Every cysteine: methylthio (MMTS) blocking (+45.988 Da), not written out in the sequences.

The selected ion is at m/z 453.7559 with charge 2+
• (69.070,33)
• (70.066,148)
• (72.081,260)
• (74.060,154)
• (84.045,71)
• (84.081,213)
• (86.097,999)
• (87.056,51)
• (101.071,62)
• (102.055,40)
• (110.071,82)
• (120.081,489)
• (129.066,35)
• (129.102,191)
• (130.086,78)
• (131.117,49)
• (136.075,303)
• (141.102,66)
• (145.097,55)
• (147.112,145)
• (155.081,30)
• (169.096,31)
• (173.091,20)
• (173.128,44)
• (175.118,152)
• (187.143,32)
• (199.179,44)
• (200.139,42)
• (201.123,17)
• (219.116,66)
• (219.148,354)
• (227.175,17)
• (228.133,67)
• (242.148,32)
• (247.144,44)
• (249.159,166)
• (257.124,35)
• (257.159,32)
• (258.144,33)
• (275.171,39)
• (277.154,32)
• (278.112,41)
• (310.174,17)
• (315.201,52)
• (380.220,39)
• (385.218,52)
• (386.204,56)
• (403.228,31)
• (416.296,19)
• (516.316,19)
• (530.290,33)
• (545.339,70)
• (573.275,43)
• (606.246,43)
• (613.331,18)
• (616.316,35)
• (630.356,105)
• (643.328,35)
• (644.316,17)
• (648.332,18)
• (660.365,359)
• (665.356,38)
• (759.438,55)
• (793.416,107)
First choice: IYNIQQK
Posterior probability: 90%
Modifications: none; Chemical formula: C41H67N11O12; Monoisotopic mass: 905.4971 Da; Mass error: +0.2 ppm; Explained intensity: 46%; Precursor neutral mass: 905.497 Da; Residues the ladder does not order: none
Interpreted peaks:
- 84.045: immonium Q-NH3
- 84.081: immonium K-NH3
- 86.097: immonium L/I
- 87.056: immonium N
- 101.071: immonium Q
- 129.102: y1-H2O
- 130.086: y1-NH3
- 136.075: immonium Y
- 147.112: y1
- 249.159: a2
- 257.159: y2-H2O
- 258.144: y2-NH3
- 275.171: y2
- 277.154: b2
- 385.218: y3-H2O
- 386.204: y3-NH3
- 403.228: y3
- 516.316: y4
- 613.331: y5-NH3
- 630.356: y5
- 793.416: y6
Probably co-isolated: FVDEIKR (2+, m/z 453.76): y1 175.118, b2 247.144, y3 416.296, y4 545.339, y5 660.365, y6 759.438

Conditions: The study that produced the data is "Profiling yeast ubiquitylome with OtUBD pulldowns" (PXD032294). Origin (species): Saccharomyces cerevisiae. Conditions of this sample: material: whole cell lysate, affinity pulldown eluate; medium: YPD; time: mid-exponential phase. Proteins were subjected to digestion with trypsin. Source instrument: Q Exactive.